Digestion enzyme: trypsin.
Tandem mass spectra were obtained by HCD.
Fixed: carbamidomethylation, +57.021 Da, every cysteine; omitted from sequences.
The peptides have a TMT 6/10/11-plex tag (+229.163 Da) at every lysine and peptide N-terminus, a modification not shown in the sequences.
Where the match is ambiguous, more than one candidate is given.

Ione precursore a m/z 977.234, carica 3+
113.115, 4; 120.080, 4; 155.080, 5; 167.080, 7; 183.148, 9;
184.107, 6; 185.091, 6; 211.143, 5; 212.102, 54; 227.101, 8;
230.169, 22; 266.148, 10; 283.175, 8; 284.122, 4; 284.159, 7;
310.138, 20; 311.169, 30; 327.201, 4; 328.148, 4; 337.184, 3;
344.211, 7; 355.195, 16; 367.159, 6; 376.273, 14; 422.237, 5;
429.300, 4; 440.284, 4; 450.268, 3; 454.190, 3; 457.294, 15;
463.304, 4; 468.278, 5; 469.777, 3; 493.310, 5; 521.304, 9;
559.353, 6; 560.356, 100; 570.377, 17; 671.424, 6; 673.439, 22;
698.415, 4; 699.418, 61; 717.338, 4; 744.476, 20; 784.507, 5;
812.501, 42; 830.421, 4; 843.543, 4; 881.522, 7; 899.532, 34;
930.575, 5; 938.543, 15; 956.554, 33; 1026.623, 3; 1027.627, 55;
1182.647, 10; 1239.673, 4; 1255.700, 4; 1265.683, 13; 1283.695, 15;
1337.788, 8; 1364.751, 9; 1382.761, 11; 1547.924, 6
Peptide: NLLEISGPETVPLPNVPSVALPSK (prob. 99%)
PTMs: only the fixed ones | Formula: C128[13C]8H227N29[15N]2O39 | Backbone bonds with an ion: 19 of 23 | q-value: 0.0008 | Measured neutral mass: 2928.680 Da
Peak annotations: 560.356 [y3] | 699.418 [b4] | 1027.627 [y8] | 212.102 [PN internal] | 812.501 [b5] | 899.532 [b6] | 956.554 [b7] | 311.169 [PNV internal] | 673.439 [y4] | 230.169 [cleaved tag] | 310.138 [PET-H2O internal] | 744.476 [y5] | 570.377 [b3] | 355.195 [ISGP internal] | 938.543 [b7-H2O] | 1283.695 [b10] | 457.294 [b2] | 376.273 [y1] | 1265.683 [b10-H2O] | 1382.761 [b11] | 1182.647 [b9] | 266.148 [VPS-H2O internal] | 521.304 [PLPNV internal] | 183.148 [PL-CO internal] | 1364.751 [b11-H2O] | 1337.788 [y11] | 227.101 [PE internal] | 284.159 [VPS internal] | 167.080 [PS-H2O internal] | 881.522 [b6-H2O] | 344.211 [b1] | 1547.924 [y13] | 184.107 [PN-CO internal] | 671.424 [a4] | 185.091 [PS internal] | 422.237 [PLPN internal] | 784.507 [a5] | 155.080 [GP internal] | 468.278 [PSVAL internal] | 930.575 [y7] | 211.143 [PL internal] | 463.304 [y2] | 843.543 [y6] | 284.122 [GPE internal] | 1255.700 [a10] | 429.300 [a2] | 328.148 [PET internal]